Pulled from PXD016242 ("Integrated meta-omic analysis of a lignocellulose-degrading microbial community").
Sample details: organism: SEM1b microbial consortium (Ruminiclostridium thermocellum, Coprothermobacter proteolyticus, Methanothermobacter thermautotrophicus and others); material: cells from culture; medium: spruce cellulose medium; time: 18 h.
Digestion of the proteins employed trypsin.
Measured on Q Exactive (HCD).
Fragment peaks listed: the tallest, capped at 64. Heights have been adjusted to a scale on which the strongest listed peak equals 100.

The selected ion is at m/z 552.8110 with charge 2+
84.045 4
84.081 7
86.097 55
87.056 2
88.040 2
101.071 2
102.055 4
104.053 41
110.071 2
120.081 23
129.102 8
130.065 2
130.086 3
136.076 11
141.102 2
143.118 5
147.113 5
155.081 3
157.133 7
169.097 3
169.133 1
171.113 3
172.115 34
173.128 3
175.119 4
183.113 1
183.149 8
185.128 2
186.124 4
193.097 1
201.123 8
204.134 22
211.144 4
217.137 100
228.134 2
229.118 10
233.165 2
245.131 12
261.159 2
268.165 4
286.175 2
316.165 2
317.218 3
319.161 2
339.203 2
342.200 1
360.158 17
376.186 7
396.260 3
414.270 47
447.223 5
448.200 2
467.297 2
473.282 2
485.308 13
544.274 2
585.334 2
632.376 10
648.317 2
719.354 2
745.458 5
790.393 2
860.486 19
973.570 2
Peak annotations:
147.113 → y1+
204.134 → y2+
317.218 → y3+
414.270 → y4+
485.308 → y5+
632.376 → y6+
745.458 → y7+
860.486 → y8+
973.570 → y9+
245.131 → b2+
360.158 → b3+
129.102 → y1-H2O+
130.086 → y1-NH3+
186.124 → y2-H2O+
396.260 → y4-H2O+
217.137 → a2+
141.102 → int AP-CO
143.118 → int IG-CO
169.097 → int AP
171.113 → int IG
183.149 → int PI-CO
201.123 → int ID-CO
211.144 → int PI
229.118 → int ID
233.165 → int LF-CO
261.159 → int LF
268.165 → int PIG
316.165 → int FAP
339.203 → int APIG
342.200 → int IDL
376.186 → int DLF
447.223 → int DLFA
84.081 → immonium K-NH3
86.097 → immonium L/I
88.040 → immonium D
104.053 → immonium M
120.081 → immonium F
Match: MIDLFAPIGK, probability 0.99
Modifications: none | Chemical formula: C52H85N11O13S | Calculated mass: 1103.6049 Da | Matched intensity: 82% | Bond coverage: 9 of 9 | Protein's organism: Coprothermobacter proteolyticus | Neutral mass: 1103.607 Da
Probably co-isolated: AIEDAIGVVAATVEDGK [z=3] - b2+ 185.128, y3+ 319.161, y4+ 448.200, y6+ 648.317, y7+ 719.354, y8+ 790.393